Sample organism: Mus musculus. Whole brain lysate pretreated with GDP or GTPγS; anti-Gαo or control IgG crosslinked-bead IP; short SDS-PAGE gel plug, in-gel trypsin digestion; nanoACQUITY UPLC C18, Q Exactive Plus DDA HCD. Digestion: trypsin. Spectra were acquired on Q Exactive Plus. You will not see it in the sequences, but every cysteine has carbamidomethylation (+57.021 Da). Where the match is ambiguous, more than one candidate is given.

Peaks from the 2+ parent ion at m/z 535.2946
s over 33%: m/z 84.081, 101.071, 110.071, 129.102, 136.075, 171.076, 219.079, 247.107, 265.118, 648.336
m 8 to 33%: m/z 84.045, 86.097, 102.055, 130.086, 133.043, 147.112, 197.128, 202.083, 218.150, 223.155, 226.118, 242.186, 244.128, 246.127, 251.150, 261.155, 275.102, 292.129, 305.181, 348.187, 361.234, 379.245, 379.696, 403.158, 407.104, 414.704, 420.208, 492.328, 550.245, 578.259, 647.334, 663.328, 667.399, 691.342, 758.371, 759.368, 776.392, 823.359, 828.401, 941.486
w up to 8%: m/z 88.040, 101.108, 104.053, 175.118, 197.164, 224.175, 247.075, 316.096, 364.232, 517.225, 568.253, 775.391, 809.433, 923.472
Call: KLHIGMENK
Match confidence: 0.99
Alternative assignments: none
Mods: none; Monoisotopic mass: 1068.5750 Da; Error: -0.3 ppm; Share of listed intensity explained: 43%; Bond coverage: 6 of 8; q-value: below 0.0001; Source protein: Unconventional myosin-Va (Myo5a, Q99104); Location: 920-928; Residues the ladder does not order: G5-E7
Marked peaks:
- y1-H2O, 129.102
- imm(K-NH3), 84.081
- imm(H), 110.071
- y1, 147.112
- y5, 578.259
- y7(2+), 414.704
- y2, 261.155
- imm(E-H2O), 84.045
- y6, 691.342
- y7, 828.401
- imm(L/I), 86.097
- y1-NH3, 130.086
- b3, 379.245
- y8, 941.486
- y2-NH3, 244.128
- b4, 492.328
- b2, 242.186
- b3-H2O, 361.234
- imm(E), 102.055
- b7, 809.433
- a1, 101.108
- imm(M), 104.053
- b2-H2O, 224.175
- internal LHI, 364.232
- b8, 923.472